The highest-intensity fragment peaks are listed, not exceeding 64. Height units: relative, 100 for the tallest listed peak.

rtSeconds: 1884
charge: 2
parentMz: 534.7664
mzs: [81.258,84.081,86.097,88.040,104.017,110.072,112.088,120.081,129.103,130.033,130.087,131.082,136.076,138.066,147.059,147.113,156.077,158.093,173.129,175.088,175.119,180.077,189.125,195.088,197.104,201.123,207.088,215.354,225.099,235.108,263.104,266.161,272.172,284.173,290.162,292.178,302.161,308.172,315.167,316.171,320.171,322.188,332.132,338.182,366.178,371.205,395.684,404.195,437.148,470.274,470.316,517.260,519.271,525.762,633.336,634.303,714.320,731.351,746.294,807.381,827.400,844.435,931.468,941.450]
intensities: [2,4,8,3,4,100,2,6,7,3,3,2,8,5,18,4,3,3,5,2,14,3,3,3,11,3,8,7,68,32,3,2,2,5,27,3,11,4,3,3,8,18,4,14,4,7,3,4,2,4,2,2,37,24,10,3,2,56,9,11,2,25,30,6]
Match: HSLPDGLC(+71.04)R
Posterior probability: 0.75
Assigned peaks: y1+ 175.12 | y4+ 519.27 | y5+ 634.30 | y6+ 731.35 | y6++ 366.18 | y7+ 844.44 | y8+ 931.47 | b2+ 225.10 | b3+ 338.18 | y1-NH3+ 158.09 | y6-NH3+ 714.32 | b2-H2O+ 207.09 | b3-H2O+ 320.17 | a2+ 197.10 | precursor-H2O++ 525.76 | int. SL-CO 173.13 | int. SL 201.12 | imm(L/I) 86.10 | imm(D) 88.04 | imm(H) 110.07 | imm(R-NH3) 112.09

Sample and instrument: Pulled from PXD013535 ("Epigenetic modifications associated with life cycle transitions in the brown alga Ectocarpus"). Sample origin: Ectocarpus siliculosus. Recorded for this sample: strain: Ec32; material: histones from isolated nuclei; extract: acid-extracted histones, SDS-PAGE gel band, protease digest. The proteins were cleaved with trypsin. How were the spectra acquired? On Q Exactive HF-X, using HCD.